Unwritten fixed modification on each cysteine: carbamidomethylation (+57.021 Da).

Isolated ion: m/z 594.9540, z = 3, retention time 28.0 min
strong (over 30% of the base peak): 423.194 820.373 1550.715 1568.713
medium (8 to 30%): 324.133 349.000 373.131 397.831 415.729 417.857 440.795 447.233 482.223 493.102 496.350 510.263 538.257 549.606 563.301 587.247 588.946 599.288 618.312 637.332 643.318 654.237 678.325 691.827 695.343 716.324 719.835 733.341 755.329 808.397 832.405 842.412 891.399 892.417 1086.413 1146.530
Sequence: TLDAHVGPTASDEQVDK
P(correct): 99%
Modified residues: none
Formula: C74H119N21O30
Theoretical neutral mass: 1781.8432 Da
Observed mass: 1781.840 Da
Labelled peaks: 1568.713 y15; 820.373 y7; 1550.715 y15-H2O; 733.341 y6; 618.312 y5; 324.133 internal-DAH; 538.257 b5; 691.827 y13(2+); 891.399 y8; 832.405 y16-H2O(2+); 637.332 b6; 716.324 y6-NH3; 588.946 p-H2O(3+); 1146.530 y11

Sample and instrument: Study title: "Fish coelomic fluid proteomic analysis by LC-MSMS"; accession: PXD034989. The proteins had been digested by trypsin. The instrument used was timsTOF Pro.